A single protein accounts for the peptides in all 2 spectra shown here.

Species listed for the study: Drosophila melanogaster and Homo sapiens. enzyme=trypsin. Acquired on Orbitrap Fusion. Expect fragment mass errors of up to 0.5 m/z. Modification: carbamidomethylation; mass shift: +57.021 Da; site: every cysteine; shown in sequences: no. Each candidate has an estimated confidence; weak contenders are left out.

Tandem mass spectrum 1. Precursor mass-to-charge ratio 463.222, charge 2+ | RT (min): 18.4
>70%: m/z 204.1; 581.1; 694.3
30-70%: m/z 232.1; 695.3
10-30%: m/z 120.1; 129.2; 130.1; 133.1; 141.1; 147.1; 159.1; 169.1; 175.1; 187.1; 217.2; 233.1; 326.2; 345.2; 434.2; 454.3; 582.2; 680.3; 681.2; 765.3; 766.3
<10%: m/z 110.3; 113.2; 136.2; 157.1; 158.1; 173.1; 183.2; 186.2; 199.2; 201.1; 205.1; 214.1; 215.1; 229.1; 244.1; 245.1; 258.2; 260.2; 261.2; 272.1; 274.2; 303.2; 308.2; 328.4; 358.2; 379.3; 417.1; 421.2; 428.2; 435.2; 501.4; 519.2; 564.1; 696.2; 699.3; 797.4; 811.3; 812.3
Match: CAIFCVR - 0.99
Assigned peaks: 581.1 y4, 694.3 y5, 204.1 a2, 232.1 b2, 695.3 y5 isotope, 133.1 a1, 175.1 y1, 765.3 y6, 434.2 y3, 582.2 y4 isotope, 120.1 imm F, 345.2 b3, 454.3 p-H2O 2+, 766.3 y6 isotope, 274.2 y2, 215.1 b2-NH3, 214.1 b2-H2O, 157.1 y1-H2O, 435.2 y3 isotope

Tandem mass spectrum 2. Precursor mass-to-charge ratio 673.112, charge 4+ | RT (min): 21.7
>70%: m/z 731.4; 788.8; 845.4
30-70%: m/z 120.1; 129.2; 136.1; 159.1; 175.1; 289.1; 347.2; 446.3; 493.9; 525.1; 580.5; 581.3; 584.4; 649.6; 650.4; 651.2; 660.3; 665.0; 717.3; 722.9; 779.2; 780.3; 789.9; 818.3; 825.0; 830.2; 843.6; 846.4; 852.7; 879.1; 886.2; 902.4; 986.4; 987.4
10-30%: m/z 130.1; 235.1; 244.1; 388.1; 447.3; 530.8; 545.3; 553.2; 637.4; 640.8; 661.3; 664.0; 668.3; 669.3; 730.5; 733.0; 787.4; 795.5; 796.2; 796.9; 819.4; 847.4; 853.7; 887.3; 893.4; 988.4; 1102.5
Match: CQVVSVHKPGFHLTIPATGDVVTAR - 0.99
Assigned peaks: 986.4 y10, 446.3 y4, 852.7 b15 2+, 660.3 y6, 987.4 y10 isotope, 717.3 y7, 347.2 y3, 289.1 b2, 818.3 y8, 120.1 imm F, 175.1 y1, 796.2 b14 2+, 545.3 y5, 244.1 b4 2+, 388.1 b3, 787.4 b14-NH3 2+ or b14-H2O 2+, 661.3 y6 isotope, 1102.5 y21 2+

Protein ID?
Csl4 (Csl4, Q9VKJ4, Drosophila melanogaster).

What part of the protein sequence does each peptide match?
CQVVSVHKPGFHLTIPATGDVVTAR (54-78), CAIFCVR (89-95).

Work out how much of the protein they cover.
Covered residues: 32/204 (16%).